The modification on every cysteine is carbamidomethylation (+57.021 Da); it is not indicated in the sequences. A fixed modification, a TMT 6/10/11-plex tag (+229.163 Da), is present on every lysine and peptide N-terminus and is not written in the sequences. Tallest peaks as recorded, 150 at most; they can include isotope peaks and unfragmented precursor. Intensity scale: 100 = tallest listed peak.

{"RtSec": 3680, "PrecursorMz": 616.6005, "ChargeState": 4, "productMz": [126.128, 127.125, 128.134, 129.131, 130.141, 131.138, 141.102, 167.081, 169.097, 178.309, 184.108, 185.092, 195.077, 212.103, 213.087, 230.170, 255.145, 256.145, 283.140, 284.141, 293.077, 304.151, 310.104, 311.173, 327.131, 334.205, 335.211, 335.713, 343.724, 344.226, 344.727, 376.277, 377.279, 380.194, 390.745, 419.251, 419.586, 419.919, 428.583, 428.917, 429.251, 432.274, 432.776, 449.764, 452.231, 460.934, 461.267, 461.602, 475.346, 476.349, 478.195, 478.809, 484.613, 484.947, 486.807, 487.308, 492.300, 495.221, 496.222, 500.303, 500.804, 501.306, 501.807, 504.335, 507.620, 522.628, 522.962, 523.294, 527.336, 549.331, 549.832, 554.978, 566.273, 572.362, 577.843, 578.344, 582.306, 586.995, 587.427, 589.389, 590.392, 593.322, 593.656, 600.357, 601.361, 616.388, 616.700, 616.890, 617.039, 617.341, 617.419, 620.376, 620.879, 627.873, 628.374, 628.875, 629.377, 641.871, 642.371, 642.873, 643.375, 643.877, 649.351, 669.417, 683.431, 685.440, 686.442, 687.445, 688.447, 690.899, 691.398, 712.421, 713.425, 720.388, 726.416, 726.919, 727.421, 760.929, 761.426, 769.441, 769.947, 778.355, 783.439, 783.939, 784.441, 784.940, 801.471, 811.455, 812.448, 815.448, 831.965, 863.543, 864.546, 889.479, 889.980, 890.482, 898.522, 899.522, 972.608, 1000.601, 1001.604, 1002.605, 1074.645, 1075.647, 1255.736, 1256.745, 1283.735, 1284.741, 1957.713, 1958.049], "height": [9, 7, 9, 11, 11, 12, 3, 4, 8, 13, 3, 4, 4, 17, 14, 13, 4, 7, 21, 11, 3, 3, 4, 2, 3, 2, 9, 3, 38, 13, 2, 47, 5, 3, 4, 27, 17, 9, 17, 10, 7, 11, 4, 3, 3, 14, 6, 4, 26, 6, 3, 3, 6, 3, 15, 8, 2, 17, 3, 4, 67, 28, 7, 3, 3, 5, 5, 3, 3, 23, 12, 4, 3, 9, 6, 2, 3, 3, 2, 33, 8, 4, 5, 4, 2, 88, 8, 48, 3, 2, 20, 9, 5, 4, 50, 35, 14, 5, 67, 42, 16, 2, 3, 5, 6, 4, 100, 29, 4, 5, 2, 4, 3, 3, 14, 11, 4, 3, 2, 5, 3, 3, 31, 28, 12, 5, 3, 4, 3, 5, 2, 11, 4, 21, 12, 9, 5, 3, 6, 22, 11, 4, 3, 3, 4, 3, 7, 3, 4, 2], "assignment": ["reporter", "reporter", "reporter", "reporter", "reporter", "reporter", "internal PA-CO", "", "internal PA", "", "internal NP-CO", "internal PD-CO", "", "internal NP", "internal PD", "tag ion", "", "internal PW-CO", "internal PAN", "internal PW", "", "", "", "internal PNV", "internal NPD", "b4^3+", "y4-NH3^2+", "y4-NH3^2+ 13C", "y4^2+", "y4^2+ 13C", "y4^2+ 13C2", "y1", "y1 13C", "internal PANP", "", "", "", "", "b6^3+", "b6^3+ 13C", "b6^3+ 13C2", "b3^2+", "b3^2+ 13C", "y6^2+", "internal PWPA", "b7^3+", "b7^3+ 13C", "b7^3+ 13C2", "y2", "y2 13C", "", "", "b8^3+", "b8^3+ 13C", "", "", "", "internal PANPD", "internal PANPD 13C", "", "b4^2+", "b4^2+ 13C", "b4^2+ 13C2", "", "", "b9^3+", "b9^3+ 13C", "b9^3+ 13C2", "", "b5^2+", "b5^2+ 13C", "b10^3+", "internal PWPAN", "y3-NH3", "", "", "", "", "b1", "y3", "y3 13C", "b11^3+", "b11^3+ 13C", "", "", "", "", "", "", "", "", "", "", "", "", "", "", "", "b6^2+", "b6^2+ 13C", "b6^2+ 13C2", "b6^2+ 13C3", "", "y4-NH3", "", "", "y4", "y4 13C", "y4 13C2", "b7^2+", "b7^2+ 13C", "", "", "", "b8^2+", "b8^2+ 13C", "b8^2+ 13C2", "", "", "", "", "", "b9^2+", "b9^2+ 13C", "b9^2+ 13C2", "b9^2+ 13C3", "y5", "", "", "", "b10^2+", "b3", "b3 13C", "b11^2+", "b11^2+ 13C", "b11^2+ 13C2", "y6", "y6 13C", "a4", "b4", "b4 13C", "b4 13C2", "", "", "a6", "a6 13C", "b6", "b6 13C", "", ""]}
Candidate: KFEHPWPANPDPNVK
Probability correct: 0.99
Molecular formula: C107[13C]12H178N25[15N]3O28; Precursor mass error: +2.0 ppm; Matched intensity: 69%; Neutral mass: 2462.373 Da

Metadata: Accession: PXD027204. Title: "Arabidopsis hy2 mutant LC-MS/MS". The specimen is from Arabidopsis thaliana. Proteins were digested with trypsin. For these measurements the instrument was Orbitrap Fusion Lumos and fragmentation was done by HCD.